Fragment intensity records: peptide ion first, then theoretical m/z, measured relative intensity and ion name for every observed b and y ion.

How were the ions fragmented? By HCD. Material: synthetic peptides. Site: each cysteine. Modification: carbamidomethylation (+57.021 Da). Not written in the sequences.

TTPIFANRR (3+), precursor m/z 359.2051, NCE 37
175.119 → 100 [y1]
203.103 → 21 [b2]
258.654 → 7 [y4++]
332.188 → 43 [y5++]
388.730 → 40 [y6++]
437.256 → 34 [y7++]
516.300 → 12 [y4]
663.369 → 26 [y5]
776.453 → 7 [y6]

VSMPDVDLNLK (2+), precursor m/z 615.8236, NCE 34
147.113 → 6 [y1]
187.108 → 26 [b2]
260.197 → 5 [y2]
318.148 → 1 [b3]
374.240 → 17 [y3]
415.201 → 1 [b4]
457.253 → 80 [y8++]
487.324 → 21 [y4]
522.773 → 7 [y9++]
530.228 → 1 [b5]
602.351 → 18 [y5]
701.419 → 25 [y6]
816.446 → 30 [y7]
913.499 → 100 [y8]
1044.539 → 7 [y9]
1131.571 → 9 [y10]

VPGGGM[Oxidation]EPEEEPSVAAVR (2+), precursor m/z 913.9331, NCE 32
175.119 → 12 [y1]
197.128 → 7 [b2]
254.150 → 3 [b3]
345.224 → 9 [y3]
368.193 → 4 [b5]
416.262 → 10 [y4]
515.228 → 5 [b6]
592.301 → 7 [y11++]
644.271 → 20 [b7]
699.415 → 42 [y7]
828.457 → 21 [y8]
864.399 → 85 [y17++]
957.500 → 14 [y9]
1086.543 → 6 [y10]
1183.595 → 100 [y11]
1312.638 → 14 [y12]
1630.738 → 6 [y16]

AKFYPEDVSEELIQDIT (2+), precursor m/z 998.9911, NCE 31
120.066 → 12 [y1]
200.139 → 41 [b2]
233.150 → 29 [y2]
347.208 → 26 [b3]
348.177 → 4 [y3]
476.235 → 39 [y4]
510.271 → 100 [b4]
519.251 → 2 [b9++]
583.772 → 6 [b10++]
589.319 → 7 [y5]
607.324 → 6 [b5]
648.293 → 48 [b11++]
702.403 → 1 [y6]
704.835 → 30 [b12++]
736.366 → 16 [b6]
761.377 → 10 [b13++]
825.406 → 4 [b14++]
851.393 → 25 [b7]
882.920 → 9 [b15++]
950.462 → 41 [b8]
1037.494 → 12 [b9]
1047.520 → 1 [y9]
1166.536 → 19 [b10]
1261.616 → 2 [y11]
1295.579 → 71 [b11]
1390.658 → 10 [y12]
1408.663 → 91 [b12]
1487.711 → 3 [y13]
1521.747 → 40 [b13]
1649.806 → 4 [b14]
1764.833 → 9 [b15]

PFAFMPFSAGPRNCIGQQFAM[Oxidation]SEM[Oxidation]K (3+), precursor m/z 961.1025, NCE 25
147.113 → 3 [y1]
245.128 → 36 [b2]
294.148 → 8 [y2]
316.166 → 47 [b3]
329.133 → 3 [y5++]
463.234 → 39 [b4]
594.274 → 33 [b5]
691.327 → 2 [b6]
914.911 → 4 [y15++]
925.428 → 3 [b8]
943.421 → 11 [y16++]
978.940 → 3 [y17++]
1095.990 → 7 [y19++]
1113.025 → 47 [b20++]
1144.516 → 100 [y20++]
1210.037 → 22 [y21++]
1283.571 → 18 [y22++]
1319.089 → 17 [y23++]
1392.624 → 6 [y24++]

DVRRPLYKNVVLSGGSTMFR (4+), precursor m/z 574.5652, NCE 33
175.119 → 46 [y1]
215.103 → 4 [b2]
277.641 → 4 [y4++]
322.187 → 14 [y2]
414.575 → 11 [b10+++]
421.695 → 6 [y8++]
447.598 → 5 [b11+++]
453.228 → 19 [y3]
485.293 → 5 [b12+++]
514.303 → 4 [b13+++]
514.804 → 9 [b8++]
527.305 → 4 [b4]
552.318 → 8 [b15+++]
554.276 → 23 [y4]
571.825 → 31 [b9++]
621.359 → 53 [b10++]
641.308 → 17 [y5]
642.352 → 3 [y17+++]
670.893 → 57 [b11++]
698.329 → 34 [y6]
727.436 → 20 [b12++]
755.350 → 71 [y7]
770.952 → 5 [b13++]
799.462 → 6 [b14++]
842.383 → 100 [y8]
955.467 → 42 [y9]